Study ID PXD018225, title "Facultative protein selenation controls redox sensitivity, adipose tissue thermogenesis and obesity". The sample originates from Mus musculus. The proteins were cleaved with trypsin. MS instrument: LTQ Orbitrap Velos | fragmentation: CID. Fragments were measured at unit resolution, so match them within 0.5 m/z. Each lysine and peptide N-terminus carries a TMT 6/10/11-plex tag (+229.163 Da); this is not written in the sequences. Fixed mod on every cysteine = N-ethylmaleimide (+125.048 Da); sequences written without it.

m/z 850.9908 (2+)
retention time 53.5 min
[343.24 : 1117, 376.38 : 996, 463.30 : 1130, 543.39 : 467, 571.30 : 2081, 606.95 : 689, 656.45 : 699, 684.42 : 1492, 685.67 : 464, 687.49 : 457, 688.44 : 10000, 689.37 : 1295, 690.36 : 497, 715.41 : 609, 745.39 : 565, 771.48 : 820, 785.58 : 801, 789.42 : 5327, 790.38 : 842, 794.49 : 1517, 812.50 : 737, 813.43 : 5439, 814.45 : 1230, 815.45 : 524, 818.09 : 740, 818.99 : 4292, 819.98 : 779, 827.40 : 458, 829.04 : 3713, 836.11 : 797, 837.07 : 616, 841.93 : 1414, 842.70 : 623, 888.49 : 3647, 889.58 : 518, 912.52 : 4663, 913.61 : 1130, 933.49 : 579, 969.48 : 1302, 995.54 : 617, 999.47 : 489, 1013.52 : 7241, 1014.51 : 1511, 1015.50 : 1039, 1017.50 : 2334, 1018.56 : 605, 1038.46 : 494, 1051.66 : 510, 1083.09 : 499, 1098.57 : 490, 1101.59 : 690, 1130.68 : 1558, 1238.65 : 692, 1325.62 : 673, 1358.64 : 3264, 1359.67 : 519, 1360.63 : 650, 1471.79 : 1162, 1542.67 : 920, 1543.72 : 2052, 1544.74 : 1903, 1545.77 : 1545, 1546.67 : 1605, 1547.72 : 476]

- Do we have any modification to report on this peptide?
  No, none.

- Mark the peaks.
  343.24 [b1]; 376.38 [y1]; 463.30 [y2]; 543.39 [a2]; 571.30 [b2]; 656.45 [a3]; 684.42 [b3]; 688.44 [y4]; 689.37 [y4 iso1]; 771.48 [y5-H2O]; 785.58 [a4]; 789.42 [y5]; 790.38 [y5 iso1]; 813.43 [b4]; 814.45 [b4 iso1]; 841.93 [precursor-H2O 2+]; 888.49 [y6]; 889.58 [y6 iso1]; 912.52 [b5]; 913.61 [b5 iso1]; 995.54 [b6-H2O]; 999.47 [y7-H2O]; 1013.52 [b6]; 1014.51 [b6 iso1]; 1017.50 [y7]; 1018.56 [y7 iso1]; 1130.68 [y8]; 1238.65 [b8]; 1325.62 [b9]; 1358.64 [y9]; 1359.67 [y9 iso1]

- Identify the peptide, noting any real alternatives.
  LCIEVTPQSK (prob. 0.99)

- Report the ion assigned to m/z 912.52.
  m/z 912.52 is assigned as b5, that is, the first 5 residues (LCIEV), charge 1+.

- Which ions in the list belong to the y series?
  y1, y2, y4, y5, y6, y7, y8 and y9.